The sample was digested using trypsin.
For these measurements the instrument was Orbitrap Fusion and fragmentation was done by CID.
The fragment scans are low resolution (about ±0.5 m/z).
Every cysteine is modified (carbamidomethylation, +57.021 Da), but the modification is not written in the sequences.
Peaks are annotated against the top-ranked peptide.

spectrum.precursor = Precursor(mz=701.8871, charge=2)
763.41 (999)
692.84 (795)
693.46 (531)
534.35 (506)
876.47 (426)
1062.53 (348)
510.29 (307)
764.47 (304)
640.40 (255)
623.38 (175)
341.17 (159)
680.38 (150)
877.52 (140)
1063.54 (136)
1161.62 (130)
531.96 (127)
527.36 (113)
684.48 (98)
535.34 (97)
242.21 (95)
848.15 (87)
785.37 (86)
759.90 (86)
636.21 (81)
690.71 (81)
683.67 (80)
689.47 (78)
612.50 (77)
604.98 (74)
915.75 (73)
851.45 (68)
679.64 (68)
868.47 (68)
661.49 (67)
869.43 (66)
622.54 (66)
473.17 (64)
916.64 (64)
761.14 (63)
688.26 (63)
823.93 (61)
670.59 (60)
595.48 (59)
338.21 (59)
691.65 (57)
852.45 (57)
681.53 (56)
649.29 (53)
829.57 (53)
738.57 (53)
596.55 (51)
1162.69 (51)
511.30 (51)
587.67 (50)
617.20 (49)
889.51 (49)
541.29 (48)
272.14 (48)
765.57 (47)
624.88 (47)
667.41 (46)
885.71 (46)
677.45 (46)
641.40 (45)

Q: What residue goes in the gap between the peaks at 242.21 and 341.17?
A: The gap is 98.96, which matches valine (V), residue mass 99.07.

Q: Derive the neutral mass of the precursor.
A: Taking the proton mass 1.00728 off the m/z and then multiplying by 2 gives 1401.760 Da.

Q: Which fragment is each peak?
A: 338.21: y2, 534.35: y4, 649.29: y5, 763.41: y7, 876.47: y8, 1062.53: y9, 531.96: y9++, 1161.62: y10, 242.21: b2, 341.17: b3, 527.36: b4, 640.40: b5, 869.43: b8, 688.26: y6-H2O, 510.29: b4-NH3, 623.38: b5-NH3, 680.38: b6-NH3, 851.45: b8-H2O, 612.50: a5, 692.84: p-H2O++, 511.30: b4-NH3 M+1, 535.34: y4 M+1, 641.40: b5 M+1, 681.53: b6-NH3 M+1, 764.47: y7 M+1, 877.52: y8 M+1, 1063.54: y9 M+1, 1162.69: y10 M+1

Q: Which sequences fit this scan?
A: QLVWLGGDPVYR (0.99)

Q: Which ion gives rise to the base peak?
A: m/z 763.41 = y7; the last 7 residues (GGDPVYR), charge 1+.